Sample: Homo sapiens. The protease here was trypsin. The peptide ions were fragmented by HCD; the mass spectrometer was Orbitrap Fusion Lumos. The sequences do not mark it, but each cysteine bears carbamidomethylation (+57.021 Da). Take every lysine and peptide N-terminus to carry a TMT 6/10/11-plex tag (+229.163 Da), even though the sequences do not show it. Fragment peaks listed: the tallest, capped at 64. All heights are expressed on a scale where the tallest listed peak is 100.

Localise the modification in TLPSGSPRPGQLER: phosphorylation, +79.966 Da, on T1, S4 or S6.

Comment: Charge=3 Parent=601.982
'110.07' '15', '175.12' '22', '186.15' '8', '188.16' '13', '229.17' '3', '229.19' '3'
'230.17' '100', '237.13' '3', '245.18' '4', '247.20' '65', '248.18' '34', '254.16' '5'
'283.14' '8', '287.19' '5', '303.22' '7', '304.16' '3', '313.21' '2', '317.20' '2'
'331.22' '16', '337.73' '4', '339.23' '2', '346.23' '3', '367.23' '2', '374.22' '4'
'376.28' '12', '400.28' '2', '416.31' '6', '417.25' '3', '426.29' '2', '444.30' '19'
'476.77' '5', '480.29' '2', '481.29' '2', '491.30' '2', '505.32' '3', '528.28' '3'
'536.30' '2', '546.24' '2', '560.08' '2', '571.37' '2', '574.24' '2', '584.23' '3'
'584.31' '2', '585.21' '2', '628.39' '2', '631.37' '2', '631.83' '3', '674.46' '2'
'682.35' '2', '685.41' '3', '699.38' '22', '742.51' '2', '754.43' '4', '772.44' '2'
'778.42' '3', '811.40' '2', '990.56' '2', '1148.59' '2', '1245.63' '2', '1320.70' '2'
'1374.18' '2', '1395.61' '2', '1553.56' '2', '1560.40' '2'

The signal assigned to b(4) at 628.39 and b(5) at 685.41 is compatible with S6 and not with S4. S6 fits b(1) at 331.22, b(2) at 444.30 and b(5) at 685.41; the alternative, T1, fails to. So it is S6: TLPSGS[Phospho]PRPGQLER.

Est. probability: 0.99
Peak identities:
175.12 y(1)
230.17 intact tag
283.14 int. PGQ
303.22 a(1)
304.16 y(2)
331.22 b(1)
416.31 a(2)
417.25 y(3)
426.29 b(2)-H2O
444.30 b(2)
476.77 y(8)(2+)
528.28 y(4)-NH3
536.30 int. PRPGQ
584.31 y(5)-H2O
628.39 b(4)
631.83 y(12)-H3PO4(2+)
682.35 y(6)-NH3
685.41 b(5)
699.38 y(6)
754.43 b(6)-H3PO4